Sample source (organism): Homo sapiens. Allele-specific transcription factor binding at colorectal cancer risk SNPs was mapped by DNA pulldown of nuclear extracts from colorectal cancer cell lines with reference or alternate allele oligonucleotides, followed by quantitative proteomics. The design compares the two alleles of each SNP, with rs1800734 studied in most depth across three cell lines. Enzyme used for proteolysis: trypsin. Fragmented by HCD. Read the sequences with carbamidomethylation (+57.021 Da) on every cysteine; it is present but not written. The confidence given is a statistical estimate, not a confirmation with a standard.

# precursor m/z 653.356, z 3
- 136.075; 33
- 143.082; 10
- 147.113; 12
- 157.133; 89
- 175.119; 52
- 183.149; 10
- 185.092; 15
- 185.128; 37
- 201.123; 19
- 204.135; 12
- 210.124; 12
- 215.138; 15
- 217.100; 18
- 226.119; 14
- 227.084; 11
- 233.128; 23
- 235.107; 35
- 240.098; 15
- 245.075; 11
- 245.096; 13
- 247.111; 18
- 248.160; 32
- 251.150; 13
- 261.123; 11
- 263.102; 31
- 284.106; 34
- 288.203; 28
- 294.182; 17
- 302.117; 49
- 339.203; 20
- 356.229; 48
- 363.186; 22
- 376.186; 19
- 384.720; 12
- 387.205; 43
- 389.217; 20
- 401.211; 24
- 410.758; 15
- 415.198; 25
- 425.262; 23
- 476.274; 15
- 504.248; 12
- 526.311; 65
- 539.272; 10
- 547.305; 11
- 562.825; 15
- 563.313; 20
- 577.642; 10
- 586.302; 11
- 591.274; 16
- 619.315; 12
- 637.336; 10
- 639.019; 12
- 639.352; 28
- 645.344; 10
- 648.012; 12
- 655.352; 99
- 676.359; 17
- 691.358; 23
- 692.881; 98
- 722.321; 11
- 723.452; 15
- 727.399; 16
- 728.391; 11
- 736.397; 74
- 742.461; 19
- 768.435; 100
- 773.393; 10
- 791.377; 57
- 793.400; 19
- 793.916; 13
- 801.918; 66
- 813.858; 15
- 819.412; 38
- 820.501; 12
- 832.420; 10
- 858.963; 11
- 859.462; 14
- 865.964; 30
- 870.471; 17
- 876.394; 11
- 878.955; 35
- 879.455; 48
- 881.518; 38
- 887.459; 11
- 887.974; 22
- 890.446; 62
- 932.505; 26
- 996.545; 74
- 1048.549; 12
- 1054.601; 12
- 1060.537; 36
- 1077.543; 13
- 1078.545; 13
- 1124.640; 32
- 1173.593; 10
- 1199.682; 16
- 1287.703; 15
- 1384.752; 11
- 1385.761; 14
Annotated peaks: y1 = 175.12; y2 = 288.20; y3 = 425.26; y4 = 526.31; y5 = 655.35; y6 = 768.44; y6²⁺ = 384.72; y7 = 881.52; y8 = 996.55; y9 = 1124.64; y9²⁺ = 562.83; y10 = 1287.70; y11 = 1384.75; y11²⁺ = 692.88; y12²⁺ = 736.40; y13²⁺ = 801.92; y14²⁺ = 865.96; y14³⁺ = 577.64; b3 = 356.23; b9 = 1077.54; b9²⁺ = 539.27; y5-H2O = 637.34; y12-H2O²⁺ = 727.40; y13-NH3²⁺ = 793.40; b2-H2O = 210.12; b3-NH3 = 339.20; b10-NH3 = 1173.59; int SP = 185.09; int PY-CO = 233.13; int HL = 251.15; int PY = 261.12; int PYK = 389.22; int PYKD = 504.25; immonium Y = 136.08; b9 M+1 = 1078.55; y11 M+1 = 1385.76
Proposed peptides:
#1 (+43.01)-ALKMSPYKDILETHLR: 98%
Modified residues: carbamylation on the N-terminus | Formula: C87H144N24O25S | Calculated monoisotopic mass: 1957.0455 Da | Bonds covered: 14 of 15 | Order taken from the database: A1-L2